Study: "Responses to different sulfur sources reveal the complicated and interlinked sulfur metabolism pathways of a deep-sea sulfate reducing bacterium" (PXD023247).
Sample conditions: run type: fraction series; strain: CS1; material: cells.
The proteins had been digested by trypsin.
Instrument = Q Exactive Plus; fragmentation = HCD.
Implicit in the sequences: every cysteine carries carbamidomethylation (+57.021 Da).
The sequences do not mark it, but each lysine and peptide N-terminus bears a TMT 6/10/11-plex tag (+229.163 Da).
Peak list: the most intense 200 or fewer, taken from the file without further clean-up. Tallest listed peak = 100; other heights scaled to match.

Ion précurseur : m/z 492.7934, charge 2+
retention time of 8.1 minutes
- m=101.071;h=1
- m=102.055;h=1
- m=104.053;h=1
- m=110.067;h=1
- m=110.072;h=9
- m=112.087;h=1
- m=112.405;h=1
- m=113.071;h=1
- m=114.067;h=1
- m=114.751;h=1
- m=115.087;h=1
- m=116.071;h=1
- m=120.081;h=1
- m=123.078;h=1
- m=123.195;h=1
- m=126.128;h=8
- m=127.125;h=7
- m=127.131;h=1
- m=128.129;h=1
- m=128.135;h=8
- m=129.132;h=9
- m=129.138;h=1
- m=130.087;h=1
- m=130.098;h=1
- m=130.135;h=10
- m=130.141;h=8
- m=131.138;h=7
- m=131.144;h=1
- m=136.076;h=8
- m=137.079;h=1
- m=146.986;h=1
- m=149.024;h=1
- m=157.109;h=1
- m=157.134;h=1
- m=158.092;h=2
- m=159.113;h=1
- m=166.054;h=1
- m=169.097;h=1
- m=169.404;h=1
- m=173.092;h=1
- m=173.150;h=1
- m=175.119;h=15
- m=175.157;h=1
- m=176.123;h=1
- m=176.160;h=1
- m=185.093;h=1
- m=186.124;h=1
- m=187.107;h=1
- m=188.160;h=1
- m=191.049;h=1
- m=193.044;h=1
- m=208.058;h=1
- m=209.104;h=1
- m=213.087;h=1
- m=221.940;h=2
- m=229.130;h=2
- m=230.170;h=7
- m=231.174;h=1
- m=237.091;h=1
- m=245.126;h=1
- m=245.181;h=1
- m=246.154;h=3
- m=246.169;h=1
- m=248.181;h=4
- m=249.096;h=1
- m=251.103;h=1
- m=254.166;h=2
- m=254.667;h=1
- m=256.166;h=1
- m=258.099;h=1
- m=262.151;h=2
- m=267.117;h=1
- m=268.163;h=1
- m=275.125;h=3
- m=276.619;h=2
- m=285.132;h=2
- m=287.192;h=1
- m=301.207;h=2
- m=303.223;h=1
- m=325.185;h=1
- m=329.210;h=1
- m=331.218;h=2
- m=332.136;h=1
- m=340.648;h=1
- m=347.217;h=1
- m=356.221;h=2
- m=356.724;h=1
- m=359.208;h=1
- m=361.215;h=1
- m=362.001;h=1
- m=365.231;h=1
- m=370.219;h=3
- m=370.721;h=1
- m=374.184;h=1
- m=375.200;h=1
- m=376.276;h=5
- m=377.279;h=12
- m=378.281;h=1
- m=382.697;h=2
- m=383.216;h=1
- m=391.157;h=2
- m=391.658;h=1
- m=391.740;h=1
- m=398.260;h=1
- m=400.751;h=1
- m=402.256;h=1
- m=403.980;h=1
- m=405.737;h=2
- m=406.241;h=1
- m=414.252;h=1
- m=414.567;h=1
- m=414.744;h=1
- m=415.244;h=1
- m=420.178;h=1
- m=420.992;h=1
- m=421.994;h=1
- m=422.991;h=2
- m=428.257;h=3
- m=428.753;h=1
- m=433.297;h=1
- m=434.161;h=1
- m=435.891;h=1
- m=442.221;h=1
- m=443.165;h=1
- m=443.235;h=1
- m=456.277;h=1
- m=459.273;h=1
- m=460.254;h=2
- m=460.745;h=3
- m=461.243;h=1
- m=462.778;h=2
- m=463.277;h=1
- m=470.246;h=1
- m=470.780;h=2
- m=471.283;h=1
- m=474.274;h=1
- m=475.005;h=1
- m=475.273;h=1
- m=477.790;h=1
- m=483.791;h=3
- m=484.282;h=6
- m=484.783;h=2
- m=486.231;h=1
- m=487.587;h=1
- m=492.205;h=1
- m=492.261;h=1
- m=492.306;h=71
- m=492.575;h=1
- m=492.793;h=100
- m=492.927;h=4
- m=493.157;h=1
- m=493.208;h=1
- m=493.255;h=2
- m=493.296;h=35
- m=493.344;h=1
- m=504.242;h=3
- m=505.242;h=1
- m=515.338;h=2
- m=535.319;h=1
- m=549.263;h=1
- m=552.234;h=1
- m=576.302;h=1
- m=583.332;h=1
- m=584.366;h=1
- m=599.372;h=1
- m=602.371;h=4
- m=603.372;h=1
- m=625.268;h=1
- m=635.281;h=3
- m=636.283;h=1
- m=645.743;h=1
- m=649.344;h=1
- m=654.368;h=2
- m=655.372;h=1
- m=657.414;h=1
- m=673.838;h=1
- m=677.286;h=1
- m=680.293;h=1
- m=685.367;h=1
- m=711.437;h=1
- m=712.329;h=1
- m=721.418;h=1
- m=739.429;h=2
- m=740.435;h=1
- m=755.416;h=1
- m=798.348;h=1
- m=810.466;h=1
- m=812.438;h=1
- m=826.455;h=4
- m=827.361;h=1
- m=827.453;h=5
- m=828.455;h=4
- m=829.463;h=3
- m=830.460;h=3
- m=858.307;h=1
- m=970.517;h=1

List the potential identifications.
TALSHAR
Conf.: 99%

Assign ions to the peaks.
m/z 175.119: y1+
m/z 246.154: y2+
m/z 383.216: y3+
m/z 470.246: y4+
m/z 583.332: y5+
m/z 654.368: y6+
m/z 331.218: b1+
m/z 402.256: b2+
m/z 515.338: b3+
m/z 602.371: b4+
m/z 739.429: b5+
m/z 370.219: b5++
m/z 810.466: b6+
m/z 405.737: b6++
m/z 157.109: y1-H2O+
m/z 158.092: y1-NH3+
m/z 229.130: y2-NH3+
m/z 584.366: b4-H2O+
m/z 721.418: b5-H2O+
m/z 361.215: b5-H2O++
m/z 303.223: a1+
m/z 711.437: a5+
m/z 483.791: precursor-H2O++
m/z 484.282: precursor-NH3++
m/z 492.793: precursor++
m/z 110.072: Imm-H
m/z 112.087: Imm-R-NH3
m/z 230.170: intact tag
m/z 126.128: reporter ion
m/z 127.125: reporter ion
m/z 127.131: reporter ion
m/z 128.129: reporter ion
m/z 128.135: reporter ion
m/z 129.132: reporter ion
m/z 129.138: reporter ion
m/z 130.135: reporter ion
m/z 130.141: reporter ion
m/z 131.138: reporter ion
m/z 131.144: reporter ion
m/z 176.123: y1+ iso1
m/z 231.174: intact tag iso1
m/z 370.721: b5++ iso1
m/z 406.241: b6++ iso1
m/z 484.783: precursor-NH3++ iso1
m/z 603.372: b4+ iso1
m/z 655.372: y6+ iso1
m/z 740.435: b5+ iso1

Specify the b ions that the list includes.
b1, b2, b3, b4, b5 and b6.

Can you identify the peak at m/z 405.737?
Peak m/z 405.737 -> b6++: the first 6 residues (TALSHA), charge 2+.

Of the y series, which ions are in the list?
y1, y2, y3, y4, y5 and y6.

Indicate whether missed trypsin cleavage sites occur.
Missed sites: 0.